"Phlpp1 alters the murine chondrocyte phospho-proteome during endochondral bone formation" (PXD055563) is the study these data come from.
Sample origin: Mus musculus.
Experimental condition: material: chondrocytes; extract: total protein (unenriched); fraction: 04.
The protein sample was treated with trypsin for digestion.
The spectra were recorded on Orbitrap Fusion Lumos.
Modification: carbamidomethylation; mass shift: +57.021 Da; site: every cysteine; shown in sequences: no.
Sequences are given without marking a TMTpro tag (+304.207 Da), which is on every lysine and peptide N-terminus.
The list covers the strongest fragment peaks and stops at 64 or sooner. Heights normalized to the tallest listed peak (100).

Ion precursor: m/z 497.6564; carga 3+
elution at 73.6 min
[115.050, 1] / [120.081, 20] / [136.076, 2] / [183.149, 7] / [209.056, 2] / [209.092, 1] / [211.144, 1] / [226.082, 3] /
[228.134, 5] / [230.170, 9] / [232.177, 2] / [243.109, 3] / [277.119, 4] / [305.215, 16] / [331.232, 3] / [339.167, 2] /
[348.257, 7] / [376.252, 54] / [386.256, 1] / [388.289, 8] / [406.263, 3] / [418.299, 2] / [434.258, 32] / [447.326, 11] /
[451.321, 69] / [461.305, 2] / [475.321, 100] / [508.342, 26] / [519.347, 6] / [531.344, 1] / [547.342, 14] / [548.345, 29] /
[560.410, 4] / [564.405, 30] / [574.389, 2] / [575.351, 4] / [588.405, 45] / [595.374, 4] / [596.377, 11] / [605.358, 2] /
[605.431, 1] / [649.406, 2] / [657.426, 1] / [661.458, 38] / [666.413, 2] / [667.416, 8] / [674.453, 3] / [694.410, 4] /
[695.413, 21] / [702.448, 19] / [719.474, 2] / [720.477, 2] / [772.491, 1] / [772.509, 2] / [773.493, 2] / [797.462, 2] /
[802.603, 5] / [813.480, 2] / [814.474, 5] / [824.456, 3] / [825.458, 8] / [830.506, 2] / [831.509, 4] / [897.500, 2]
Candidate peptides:
#1 AVLNQPLK 0.99
Modified residues: only the fixed ones
Precursor mass error: -0.3 ppm
Explained intensity: 60%
Bonds covered: 7 of 7
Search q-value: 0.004
Species: Mus musculus
Precursor neutral mass: 1489.947 Da
Fragment annotation: [(183.149, "PL-CO internal"), (211.144, "PL internal"), (228.134, "LN internal"), (243.109, "NQ internal"), (305.215, "intact tag"), (331.232, "y3(2+)"), (348.257, "a1"), (376.252, "b1"), (447.326, "a2"), (451.321, "y1"), (475.321, "b2"), (560.410, "a3"), (564.405, "y2"), (588.405, "b3"), (661.458, "y3"), (674.453, "a4"), (702.448, "b4"), (772.491, "y4-NH3"), (813.480, "b5-NH3"), (830.506, "b5")]